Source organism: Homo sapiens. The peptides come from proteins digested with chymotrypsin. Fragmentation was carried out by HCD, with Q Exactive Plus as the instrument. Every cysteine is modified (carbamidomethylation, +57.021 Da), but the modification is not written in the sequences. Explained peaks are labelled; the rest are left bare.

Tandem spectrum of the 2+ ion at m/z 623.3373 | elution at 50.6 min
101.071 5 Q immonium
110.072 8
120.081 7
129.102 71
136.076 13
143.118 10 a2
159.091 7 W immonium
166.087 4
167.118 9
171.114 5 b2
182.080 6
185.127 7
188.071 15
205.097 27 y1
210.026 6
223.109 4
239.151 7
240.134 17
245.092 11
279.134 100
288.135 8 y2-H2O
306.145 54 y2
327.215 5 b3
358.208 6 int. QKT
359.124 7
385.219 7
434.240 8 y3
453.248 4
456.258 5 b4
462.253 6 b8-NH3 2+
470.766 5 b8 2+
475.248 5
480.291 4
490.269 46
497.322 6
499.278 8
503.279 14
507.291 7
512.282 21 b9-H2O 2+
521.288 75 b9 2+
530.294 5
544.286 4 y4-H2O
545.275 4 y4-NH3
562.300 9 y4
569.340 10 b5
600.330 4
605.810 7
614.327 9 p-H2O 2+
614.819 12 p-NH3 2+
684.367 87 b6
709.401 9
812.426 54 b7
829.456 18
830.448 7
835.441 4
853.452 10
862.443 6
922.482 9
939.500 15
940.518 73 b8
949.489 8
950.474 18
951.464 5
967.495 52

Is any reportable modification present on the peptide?
No reportable modification.

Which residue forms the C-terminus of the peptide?
Tryptophan (W).

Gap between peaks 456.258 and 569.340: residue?
A gap of 113.082 fits leucine or isoleucine (L/I), residue mass 113.084.

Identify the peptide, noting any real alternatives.
GIRELDQKTW (confidence 0.90)

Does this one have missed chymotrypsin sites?
Missed cleavage count: 1; located after L5.

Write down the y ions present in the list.
y1, y2, y3 and y4.